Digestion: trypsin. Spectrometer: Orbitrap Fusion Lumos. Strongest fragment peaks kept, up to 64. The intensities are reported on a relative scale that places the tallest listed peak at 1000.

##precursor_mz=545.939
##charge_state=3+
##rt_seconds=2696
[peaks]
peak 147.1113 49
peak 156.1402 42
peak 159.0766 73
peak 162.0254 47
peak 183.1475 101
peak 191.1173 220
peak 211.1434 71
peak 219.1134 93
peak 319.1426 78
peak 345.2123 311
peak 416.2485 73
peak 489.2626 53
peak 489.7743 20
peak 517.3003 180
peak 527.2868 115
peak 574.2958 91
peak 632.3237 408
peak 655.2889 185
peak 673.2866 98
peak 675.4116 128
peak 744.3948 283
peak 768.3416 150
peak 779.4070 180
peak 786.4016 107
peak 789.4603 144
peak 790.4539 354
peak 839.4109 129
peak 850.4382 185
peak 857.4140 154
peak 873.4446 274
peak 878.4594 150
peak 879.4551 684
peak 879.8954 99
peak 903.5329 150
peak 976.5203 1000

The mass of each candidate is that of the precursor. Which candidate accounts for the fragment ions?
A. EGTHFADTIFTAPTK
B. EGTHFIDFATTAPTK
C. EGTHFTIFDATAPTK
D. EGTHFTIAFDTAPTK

(D)

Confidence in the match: 0.99
Fragment assignments:
* 147.1113 = y(1)
* 345.2123 = y(3)
* 416.2485 = y(4)
* 517.3003 = y(5)
* 632.3237 = y(6)
* 779.4070 = y(7)
* 850.4382 = y(8)
* 673.2866 = b(6)
* 857.4140 = b(8)
* 655.2889 = b(6)-H2O
* 839.4109 = b(8)-H2O
* 159.0766 = a(2)